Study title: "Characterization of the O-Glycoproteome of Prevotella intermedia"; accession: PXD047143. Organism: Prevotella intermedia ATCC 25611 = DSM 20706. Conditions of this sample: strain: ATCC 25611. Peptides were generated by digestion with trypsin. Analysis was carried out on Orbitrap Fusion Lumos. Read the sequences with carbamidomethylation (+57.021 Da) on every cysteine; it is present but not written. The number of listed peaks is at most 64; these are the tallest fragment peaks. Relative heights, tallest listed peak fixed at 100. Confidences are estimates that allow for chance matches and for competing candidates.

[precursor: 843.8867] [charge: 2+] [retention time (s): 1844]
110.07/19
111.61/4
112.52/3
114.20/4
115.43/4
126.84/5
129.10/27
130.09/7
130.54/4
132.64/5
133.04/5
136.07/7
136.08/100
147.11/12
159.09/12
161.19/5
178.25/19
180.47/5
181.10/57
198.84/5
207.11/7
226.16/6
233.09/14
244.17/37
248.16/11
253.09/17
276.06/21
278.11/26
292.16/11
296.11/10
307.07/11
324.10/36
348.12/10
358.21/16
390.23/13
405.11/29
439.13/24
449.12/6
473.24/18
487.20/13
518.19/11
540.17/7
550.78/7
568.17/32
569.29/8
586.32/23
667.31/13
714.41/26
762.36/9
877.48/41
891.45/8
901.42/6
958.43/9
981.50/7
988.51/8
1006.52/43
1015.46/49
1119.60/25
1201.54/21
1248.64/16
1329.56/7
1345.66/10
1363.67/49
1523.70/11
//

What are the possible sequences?
YCDEIEYKIDNPK
Conf.: 0.99

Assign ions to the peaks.
129.10  y1-H2O
130.09  y1-NH3
133.04  C(cam) immonium
136.08  Y immonium
147.11  y1
226.16  y2-H2O
244.17  y2
276.06  int(CD)
292.16  int(YK)
296.11  a2
324.10  b2
358.21  y3
405.11  int(CDE)
439.13  b3
473.24  y4
487.20  int(DEIE)
518.19  int(CDEI)
568.17  b4
569.29  y5-NH3
586.32  y5
714.41  y6
762.36  y12^2
877.48  y7
988.51  y8-H2O
1006.52  y8
1119.60  y9
1248.64  y10
1329.56  b10
1345.66  y11-H2O
1363.67  y11
1523.70  y12
Likely also present: YNYAGGHSGTANHWGGAYGGSFGSR (3+, m/z 844.37): b2 278.11, y7 667.31, y9 901.42, y10 958.43, y11 1015.46, y12 1201.54